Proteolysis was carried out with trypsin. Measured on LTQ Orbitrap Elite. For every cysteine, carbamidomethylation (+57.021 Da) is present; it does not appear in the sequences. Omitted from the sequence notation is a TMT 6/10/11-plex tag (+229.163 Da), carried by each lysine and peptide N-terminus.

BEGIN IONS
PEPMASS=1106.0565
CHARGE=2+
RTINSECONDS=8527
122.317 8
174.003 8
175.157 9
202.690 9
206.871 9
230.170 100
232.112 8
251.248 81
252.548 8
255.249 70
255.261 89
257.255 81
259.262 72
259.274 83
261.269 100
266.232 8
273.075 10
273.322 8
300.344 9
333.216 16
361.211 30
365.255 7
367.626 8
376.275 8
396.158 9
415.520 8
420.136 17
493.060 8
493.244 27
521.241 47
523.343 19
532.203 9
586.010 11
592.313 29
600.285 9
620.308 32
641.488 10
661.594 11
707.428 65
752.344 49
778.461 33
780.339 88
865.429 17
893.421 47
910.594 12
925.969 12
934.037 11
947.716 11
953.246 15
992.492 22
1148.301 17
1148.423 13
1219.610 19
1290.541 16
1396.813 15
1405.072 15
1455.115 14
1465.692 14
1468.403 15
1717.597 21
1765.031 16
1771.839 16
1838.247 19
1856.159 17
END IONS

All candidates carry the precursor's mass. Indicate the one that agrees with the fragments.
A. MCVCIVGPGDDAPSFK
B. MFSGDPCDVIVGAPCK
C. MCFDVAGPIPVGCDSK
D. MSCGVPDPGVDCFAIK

MCVCIVGPGDDAPSFK, candidate A.

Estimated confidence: 0.99
Matched peaks:
230.170 cleaved tag
333.216 a1
361.211 b1
376.275 y1
420.136 int CVC
493.244 a2
521.241 b2
523.343 y2
592.313 a3
620.308 b3
707.428 y4
752.344 a4
778.461 y5
780.339 b4
865.429 a5
893.421 b5
992.492 b6
1219.610 y10